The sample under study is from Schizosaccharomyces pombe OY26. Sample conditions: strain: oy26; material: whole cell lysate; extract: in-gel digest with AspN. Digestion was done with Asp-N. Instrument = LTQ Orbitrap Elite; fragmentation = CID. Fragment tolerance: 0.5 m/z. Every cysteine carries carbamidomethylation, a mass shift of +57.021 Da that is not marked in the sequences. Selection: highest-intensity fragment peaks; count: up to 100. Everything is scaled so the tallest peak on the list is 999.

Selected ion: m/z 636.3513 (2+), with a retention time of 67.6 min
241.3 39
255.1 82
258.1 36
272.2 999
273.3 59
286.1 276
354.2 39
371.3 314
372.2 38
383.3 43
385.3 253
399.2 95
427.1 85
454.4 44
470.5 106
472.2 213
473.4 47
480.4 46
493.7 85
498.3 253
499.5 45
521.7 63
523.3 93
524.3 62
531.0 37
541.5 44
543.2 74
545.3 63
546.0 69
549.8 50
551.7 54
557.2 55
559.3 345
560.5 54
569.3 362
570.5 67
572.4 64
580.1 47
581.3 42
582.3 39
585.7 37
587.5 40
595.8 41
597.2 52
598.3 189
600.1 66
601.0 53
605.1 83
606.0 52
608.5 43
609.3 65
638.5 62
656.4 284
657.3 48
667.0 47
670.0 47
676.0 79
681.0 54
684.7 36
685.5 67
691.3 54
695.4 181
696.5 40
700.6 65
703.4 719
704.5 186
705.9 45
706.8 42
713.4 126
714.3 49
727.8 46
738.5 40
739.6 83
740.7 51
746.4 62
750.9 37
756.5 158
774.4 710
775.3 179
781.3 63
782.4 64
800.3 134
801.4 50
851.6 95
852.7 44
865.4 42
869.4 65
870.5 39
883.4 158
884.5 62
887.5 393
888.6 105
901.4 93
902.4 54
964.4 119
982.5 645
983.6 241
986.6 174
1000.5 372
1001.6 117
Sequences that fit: {"DAVVLASGSTVPR": "99%"}
PTMs: none; Precursor error: -0.1 ppm; Share of listed intensity explained: 72%; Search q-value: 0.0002; From protein: Glutamate synthase [NADH] (glt1, Q9C102); Protein positions: 1844-1856; Measured neutral mass: 1270.688 Da; Order not fixed by the main ion series: D1-V3, P12-R13
Ion assignments: 255.1 y2-NH3 | 258.1 a3 | 272.2 y2 | 286.1 b3 | 354.2 y3-NH3 | 371.3 y3 | 372.2 y3 isotope | 385.3 b4 | 472.2 y4 | 473.4 y4 isotope | 493.7 y10^2+ | 498.3 b5 | 559.3 y5 | 569.3 b6 | 570.5 b6 isotope | 598.3 y6-H2O | 656.4 b7 | 657.3 b7 isotope | 695.4 b8-H2O | 696.5 b8-H2O isotope | 703.4 y7 | 704.5 y7 isotope | 713.4 b8 | 714.3 b8 isotope | 774.4 y8 | 775.3 y8 isotope | 782.4 b9-H2O | 800.3 b9 | 801.4 b9 isotope | 869.4 y9-H2O | 883.4 b10-H2O | 884.5 b10-H2O isotope | 887.5 y9 | 888.6 y9 isotope | 901.4 b10 | 902.4 b10 isotope | 982.5 b11-H2O | 983.6 b11-H2O isotope | 986.6 y10 | 1000.5 b11 | 1001.6 b11 isotope